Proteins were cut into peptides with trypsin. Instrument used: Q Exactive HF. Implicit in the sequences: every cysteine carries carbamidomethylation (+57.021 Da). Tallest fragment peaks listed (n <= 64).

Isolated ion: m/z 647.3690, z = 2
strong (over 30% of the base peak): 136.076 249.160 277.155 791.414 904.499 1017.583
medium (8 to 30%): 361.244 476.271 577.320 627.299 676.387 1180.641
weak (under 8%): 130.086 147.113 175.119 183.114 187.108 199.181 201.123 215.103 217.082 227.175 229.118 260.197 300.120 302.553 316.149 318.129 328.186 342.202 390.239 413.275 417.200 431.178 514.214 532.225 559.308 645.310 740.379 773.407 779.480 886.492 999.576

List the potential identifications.
IYILDVTDTLK
Probability correct: 0.99

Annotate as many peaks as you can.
{"249.160": "a2+", "136.076": "imm(Y)", "277.155": "b2+", "904.499": "y8+", "1017.583": "y9+", "791.414": "y7+", "676.387": "y6+", "577.320": "y5+", "361.244": "y3+", "476.271": "y4+", "1180.641": "y10+", "342.202": "ILD internal", "227.175": "IL internal", "199.181": "IL-CO internal", "318.129": "TDT internal", "187.108": "DV-CO internal", "147.113": "y1+", "300.120": "TDT-H2O internal", "130.086": "y1-NH3+", "773.407": "y7-H2O+", "999.576": "y9-H2O+", "260.197": "y2+", "390.239": "b3+", "316.149": "DVT internal", "215.103": "DV internal", "328.186": "LDV internal", "886.492": "y8-H2O+", "201.123": "VT internal", "229.118": "LD internal", "217.082": "TD internal", "417.200": "VTDT internal", "183.114": "VT-H2O internal", "431.178": "DVTD internal", "559.308": "y5-H2O+"}

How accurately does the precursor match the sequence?
Calculation gives m/z 647.3687, hence an error of +0.5 ppm.